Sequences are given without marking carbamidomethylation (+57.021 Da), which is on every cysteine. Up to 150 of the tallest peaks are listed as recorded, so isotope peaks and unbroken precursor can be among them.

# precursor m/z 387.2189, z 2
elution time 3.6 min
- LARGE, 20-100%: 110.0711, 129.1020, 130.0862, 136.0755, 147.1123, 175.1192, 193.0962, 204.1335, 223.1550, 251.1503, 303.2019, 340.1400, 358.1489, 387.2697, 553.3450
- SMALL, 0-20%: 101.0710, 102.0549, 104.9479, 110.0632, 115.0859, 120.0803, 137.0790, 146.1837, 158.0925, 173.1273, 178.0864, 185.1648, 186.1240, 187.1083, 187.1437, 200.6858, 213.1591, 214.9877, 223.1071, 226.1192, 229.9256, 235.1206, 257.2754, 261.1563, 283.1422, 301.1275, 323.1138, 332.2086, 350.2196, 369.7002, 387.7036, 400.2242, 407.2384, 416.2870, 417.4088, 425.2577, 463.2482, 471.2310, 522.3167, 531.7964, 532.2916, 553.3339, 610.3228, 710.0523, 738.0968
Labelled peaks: y1 at 147.1123, y2 at 204.1335, y3 at 303.2019, y4 at 416.2870, y5 at 553.3450, b3 at 358.1489, b4 at 471.2310, y1-H2O at 129.1020, y1-NH3 at 130.0862, y2-H2O at 186.1240, y2-NH3 at 187.1083, b3-H2O at 340.1400, a2 at 193.0962, internal-LV-CO at 185.1648, internal-LV at 213.1591, internal-HL-CO at 223.1550, internal-HL at 251.1503, internal-YH at 301.1275, internal-HLV at 350.2196, internal-HLVG at 407.2384, Imm-H at 110.0711, Imm-Y at 136.0755, Imm-Y isotope at 137.0790
Interpretation: GYHLVGK - high
Mods: none; Elemental formula: C36H56N10O9; Calculated monoisotopic mass: 772.4232 Da; Matched intensity: 67%; Cleavages seen: 5 of 6

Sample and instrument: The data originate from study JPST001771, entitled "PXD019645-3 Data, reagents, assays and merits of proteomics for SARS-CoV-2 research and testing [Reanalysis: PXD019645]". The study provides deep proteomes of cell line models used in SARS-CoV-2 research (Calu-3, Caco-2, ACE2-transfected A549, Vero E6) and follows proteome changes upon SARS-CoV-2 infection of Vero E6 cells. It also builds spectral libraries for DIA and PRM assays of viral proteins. The sample: material: cells. Proteolytic enzyme: trypsin. Mass spectrometer: Orbitrap Fusion Lumos.